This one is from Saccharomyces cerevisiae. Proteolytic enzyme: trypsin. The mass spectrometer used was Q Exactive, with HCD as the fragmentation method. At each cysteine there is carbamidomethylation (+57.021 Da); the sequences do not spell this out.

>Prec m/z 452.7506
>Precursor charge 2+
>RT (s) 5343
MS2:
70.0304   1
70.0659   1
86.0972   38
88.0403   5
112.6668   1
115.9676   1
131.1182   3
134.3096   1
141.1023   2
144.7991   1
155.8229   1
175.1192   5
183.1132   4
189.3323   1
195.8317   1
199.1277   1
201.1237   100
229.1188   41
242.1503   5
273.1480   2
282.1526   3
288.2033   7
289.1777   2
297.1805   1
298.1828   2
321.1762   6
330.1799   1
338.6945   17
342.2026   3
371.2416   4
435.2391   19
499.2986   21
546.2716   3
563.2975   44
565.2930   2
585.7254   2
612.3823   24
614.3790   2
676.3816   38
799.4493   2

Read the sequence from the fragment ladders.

The precursor ion at m/z 452.7506 carries charge 2+, so its neutral mass is 903.487 Da.

y ladder (C-terminus first), start = water + proton (19.018):
y1 175.1192: +156.1014 = R
y2 288.2033: +113.0841 = L/I
y3 435.2391: +147.0358 = M(+15.99)
y4 563.2975: +128.0584 = Q
y5 676.3816: +113.0841 = L/I
Step from the final y ion to the whole peptide (MH+): 228.11 = possibly D + L/I, or E + V, or M + P

We read the b series from the N-terminus, starting from a proton (1.007):
b2 229.1188: +228.1115 = possibly D + L/I, or E + V, or M + P
b3 342.2026: +113.0838 = L/I

From these steps alone: [gap 228.1115]LQM(ox)LR. I and L are not distinguished.

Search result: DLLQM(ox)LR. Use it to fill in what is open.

The gap of 228.1115 is DL, calculated 228.111.
Calculated mass 903.485 Da; observed 903.487 Da.

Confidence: very high
Assigned peaks:
- Imm-L/I, 86.0972
- a1, 88.0403
- y1, 175.1192
- a2, 201.1237
- b2, 229.1188
- internal-LQ, 242.1503
- y4(2+), 282.1526
- y2, 288.2033
- y5-NH3(2+), 330.1799
- y5(2+), 338.6945
- b3, 342.2026
- y3-CH4SO, 371.2416
- y3, 435.2391
- y4-CH4SO, 499.2986
- y4-NH3, 546.2716
- y4, 563.2975
- y5-CH4SO, 612.3823
- y5, 676.3816